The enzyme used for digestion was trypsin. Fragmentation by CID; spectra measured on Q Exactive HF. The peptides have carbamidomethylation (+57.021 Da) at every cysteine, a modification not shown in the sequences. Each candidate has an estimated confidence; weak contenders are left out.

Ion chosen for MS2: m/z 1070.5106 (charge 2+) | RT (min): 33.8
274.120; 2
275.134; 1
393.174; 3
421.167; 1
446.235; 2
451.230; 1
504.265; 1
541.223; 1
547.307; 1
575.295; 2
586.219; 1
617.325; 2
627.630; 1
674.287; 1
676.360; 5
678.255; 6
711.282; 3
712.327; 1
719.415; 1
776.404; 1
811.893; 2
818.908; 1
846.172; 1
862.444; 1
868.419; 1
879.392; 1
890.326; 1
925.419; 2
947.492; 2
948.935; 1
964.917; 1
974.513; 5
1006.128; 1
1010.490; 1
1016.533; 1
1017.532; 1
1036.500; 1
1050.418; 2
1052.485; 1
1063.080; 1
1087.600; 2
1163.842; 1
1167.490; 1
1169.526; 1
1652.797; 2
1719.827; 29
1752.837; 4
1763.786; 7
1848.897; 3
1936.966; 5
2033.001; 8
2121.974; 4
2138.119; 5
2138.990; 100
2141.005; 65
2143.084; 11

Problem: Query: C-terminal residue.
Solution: K (lysine).

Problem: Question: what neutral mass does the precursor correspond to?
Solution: 2139.007 Da, calculated as (m/z − 1.00728) × 2.

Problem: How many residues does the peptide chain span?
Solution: Its length is 19 residues.

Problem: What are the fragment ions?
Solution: b3-H2O 274.12; a4 393.17; b4 421.17; y4 504.27; y5 575.30; y11-NH3++ 617.33; y6 676.36; b6 678.26; y14++ 811.89; b8 890.33; y9 974.51; y10 1087.60; y15 1719.83; y16 1848.90

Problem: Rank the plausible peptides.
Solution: GSFEPCPDYILGQTAEIDK
Conf.: 99%
Alternative assignments: none in contention

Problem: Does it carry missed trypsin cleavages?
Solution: None.

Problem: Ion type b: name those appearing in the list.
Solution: b4, b6 and b8.